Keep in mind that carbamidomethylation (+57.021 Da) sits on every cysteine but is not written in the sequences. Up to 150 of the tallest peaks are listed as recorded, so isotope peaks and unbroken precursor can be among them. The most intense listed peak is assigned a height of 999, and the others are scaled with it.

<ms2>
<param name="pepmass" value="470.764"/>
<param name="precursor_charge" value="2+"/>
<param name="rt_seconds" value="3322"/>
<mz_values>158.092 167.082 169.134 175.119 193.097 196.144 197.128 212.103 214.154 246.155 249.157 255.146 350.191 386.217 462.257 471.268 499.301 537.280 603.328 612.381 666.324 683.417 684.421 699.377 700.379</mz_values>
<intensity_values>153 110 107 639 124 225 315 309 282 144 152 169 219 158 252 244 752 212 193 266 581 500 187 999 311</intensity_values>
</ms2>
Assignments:
ion	m/z
y1	175.119
y3	386.217
y4	499.301
y5	612.381
y6	683.417
y1-17	158.092
y2-17	255.146
precursor-17^2+	462.257
int NP	212.103
y6 13C	684.421
Best hit: QEALLNPR
How sure: 99%
Theoretical neutral mass: 939.5138 Da; Bonds covered: 5 of 7; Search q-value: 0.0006; Protein: Probable transcriptional regulator (PA3699, Q9HXU1); Protein positions: 157-164; Neutral mass: 939.513 Da; Stretches of unproven order: Q1-E2, N6-P7

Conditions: Sample from Pseudomonas aeruginosa PAO1. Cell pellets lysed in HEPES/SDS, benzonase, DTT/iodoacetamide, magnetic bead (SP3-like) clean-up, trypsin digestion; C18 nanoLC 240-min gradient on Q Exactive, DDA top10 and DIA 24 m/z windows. Peptides were generated by digestion with trypsin. Run on Q Exactive.